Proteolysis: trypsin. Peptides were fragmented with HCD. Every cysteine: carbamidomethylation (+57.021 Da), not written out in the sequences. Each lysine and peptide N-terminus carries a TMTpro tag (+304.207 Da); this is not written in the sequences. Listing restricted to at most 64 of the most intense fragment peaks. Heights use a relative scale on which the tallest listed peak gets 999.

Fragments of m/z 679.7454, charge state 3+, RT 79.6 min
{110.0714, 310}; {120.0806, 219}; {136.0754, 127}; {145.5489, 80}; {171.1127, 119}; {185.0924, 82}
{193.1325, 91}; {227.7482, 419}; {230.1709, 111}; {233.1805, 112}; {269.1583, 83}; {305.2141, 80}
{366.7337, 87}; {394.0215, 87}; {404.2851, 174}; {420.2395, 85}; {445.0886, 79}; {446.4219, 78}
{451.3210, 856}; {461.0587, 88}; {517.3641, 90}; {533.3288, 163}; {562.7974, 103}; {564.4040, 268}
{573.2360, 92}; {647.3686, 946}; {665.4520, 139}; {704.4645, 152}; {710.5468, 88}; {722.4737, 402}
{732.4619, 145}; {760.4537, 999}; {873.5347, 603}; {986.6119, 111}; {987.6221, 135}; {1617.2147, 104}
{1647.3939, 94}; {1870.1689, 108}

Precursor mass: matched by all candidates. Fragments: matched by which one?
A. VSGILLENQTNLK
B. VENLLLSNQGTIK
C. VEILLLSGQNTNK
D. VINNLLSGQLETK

B = VENLLLSNQGTIK. The b and y ion matches total 3 for A, 10 for B, 3 for C and 3 for D.

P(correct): 0.99
Explained peaks: whole tag = 305.2141; b1 = 404.2851; y1 = 451.3210; b2 = 533.3288; y2 = 564.4040; b3 = 647.3686; y3 = 665.4520; y4-H2O = 704.4645; y4 = 722.4737; a4 = 732.4619; b4 = 760.4537; b5 = 873.5347; b6 = 986.6119; b6 M+1 = 987.6221